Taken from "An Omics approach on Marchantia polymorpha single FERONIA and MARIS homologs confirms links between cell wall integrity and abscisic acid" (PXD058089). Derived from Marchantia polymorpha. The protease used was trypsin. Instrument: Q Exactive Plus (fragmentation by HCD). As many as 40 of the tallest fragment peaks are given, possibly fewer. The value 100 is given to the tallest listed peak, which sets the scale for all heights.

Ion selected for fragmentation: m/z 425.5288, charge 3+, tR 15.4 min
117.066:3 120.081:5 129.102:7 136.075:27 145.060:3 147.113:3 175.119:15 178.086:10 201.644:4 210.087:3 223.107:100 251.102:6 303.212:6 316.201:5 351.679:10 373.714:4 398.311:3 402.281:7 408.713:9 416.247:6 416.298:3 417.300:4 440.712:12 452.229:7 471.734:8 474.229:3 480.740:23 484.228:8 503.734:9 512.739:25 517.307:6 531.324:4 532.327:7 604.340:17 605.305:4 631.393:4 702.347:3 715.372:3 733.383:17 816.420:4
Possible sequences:
* SYGSM[+15.9949]ESDVKR | almost certain
Error: +2.9 ppm; Backbone bonds with an ion: 9 of 10; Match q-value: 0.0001; From protein: PPIase cyclophilin-type domain-containing protein (AXG93_2884s1190, A0A176WNB5); Location: 177-187; Organism: Marchantia polymorpha; Observed mass: 1273.565 Da
Ion assignments:
117.066 3 internal GS-CO
120.081 5 ?
129.102 7 ?
136.075 27 Imm-Y
145.060 3 internal GS
147.113 3 ?
175.119 15 y1
178.086 10 ?
201.644 4 y3++
210.087 3 ?
223.107 100 a2
251.102 6 b2
303.212 6 y2
316.201 5 ?
351.679 10 ?
373.714 4 ?
398.311 3 ?
402.281 7 y3
408.713 9 y7-CH4SO++
416.247 6 ?
416.298 3 ?
417.300 4 ?
440.712 12 y7++
452.229 7 y8-CH4SO++
471.734 8 ?
474.229 3 ?
480.740 23 y9-CH4SO++
484.228 8 y8++
503.734 9 y9-H2O++
512.739 25 y9++
517.307 6 y4
531.324 4 ?
532.327 7 ?
604.340 17 y5
605.305 4 ?
631.393 4 ?
702.347 3 ?
715.372 3 y6-H2O
733.383 17 y6
816.420 4 y7-CH4SO